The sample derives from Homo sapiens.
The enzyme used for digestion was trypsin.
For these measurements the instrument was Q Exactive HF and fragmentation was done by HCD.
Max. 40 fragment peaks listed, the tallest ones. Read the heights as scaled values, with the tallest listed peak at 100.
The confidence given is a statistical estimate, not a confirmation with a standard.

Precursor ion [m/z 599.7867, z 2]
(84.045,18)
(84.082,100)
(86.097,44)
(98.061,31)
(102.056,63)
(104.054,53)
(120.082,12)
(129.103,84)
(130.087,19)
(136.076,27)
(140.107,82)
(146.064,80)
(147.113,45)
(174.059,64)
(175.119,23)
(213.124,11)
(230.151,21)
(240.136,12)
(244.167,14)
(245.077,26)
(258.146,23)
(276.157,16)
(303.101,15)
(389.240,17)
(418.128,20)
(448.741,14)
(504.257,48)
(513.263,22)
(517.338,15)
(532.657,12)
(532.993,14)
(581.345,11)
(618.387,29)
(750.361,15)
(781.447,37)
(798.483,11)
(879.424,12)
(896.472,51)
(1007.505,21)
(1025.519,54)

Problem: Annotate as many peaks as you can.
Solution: 84.045 = immonium E-H2O; 84.082 = immonium K-NH3; 86.097 = immonium L/I; 102.056 = immonium E; 104.054 = immonium M; 129.103 = y1-H2O; 130.087 = y1-NH3; 136.076 = immonium Y; 146.064 = a1; 147.113 = y1; 174.059 = b1; 230.151 = internal TK; 245.077 = internal ED; 258.146 = y2-H2O; 276.157 = y2; 303.101 = b2; 389.240 = y3; 418.128 = b3; 448.741 = y7++; 504.257 = y8-H2O++; 513.263 = y8++; 517.338 = y4; 618.387 = y5; 781.447 = y6; 896.472 = y7; 1007.505 = y8-H2O; 1025.519 = y8

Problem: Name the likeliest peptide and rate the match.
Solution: [Acetyl]-MEDYTKIEK
Estimated confidence: near certain, 99%

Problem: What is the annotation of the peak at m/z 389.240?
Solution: The ion observed at m/z 389.240 is y3. It represents the last 3 residues (IEK), charge 1+.

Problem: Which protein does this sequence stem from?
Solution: Cyclin-dependent kinase 1 (CDK1, P06493), residues 1 to 9.